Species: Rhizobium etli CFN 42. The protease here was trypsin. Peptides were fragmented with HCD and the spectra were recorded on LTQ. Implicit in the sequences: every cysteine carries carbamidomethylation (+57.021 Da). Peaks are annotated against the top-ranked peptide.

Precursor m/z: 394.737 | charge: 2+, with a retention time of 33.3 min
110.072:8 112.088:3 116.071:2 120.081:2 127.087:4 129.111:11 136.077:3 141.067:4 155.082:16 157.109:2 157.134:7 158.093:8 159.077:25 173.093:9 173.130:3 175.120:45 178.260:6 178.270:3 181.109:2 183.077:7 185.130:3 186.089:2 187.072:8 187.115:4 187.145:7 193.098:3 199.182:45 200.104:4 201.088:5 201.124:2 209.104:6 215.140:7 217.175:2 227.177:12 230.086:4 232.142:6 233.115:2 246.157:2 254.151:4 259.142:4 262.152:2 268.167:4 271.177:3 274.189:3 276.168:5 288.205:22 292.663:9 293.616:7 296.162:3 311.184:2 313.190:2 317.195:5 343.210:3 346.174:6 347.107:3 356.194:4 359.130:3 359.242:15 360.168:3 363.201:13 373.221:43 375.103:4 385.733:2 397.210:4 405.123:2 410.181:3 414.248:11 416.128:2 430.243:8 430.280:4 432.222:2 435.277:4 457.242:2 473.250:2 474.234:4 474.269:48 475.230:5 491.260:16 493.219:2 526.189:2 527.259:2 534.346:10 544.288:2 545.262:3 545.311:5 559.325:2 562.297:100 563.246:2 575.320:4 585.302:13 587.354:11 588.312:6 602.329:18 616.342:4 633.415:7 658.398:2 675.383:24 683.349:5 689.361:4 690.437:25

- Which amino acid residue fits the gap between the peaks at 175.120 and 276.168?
  Peak-to-peak difference 101.048; matches threonine (T), residue mass 101.048.

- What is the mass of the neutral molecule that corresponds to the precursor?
  Evaluating 2 × (m/z − 1.00728) gives 787.459 Da.

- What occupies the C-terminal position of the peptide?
  R = arginine.

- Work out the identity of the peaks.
  - y1, 175.120
- y2, 276.168
- y3, 363.201
- y4, 491.260
- y5, 562.297
- y6, 675.383
- b2, 227.177
- y1-H2O, 157.109
- y1-NH3, 158.093
- y2-NH3, 259.142
- y3-NH3, 346.174
- y4-H2O, 473.250
- y4-NH3, 474.234
- y5-H2O, 544.288
- a2, 199.182
- p-H2O(2+), 385.733
- internal-LAQ, 313.190
- immonium R-NH3, 112.088

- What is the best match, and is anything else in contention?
  LLAQSTR (confidence 0.99)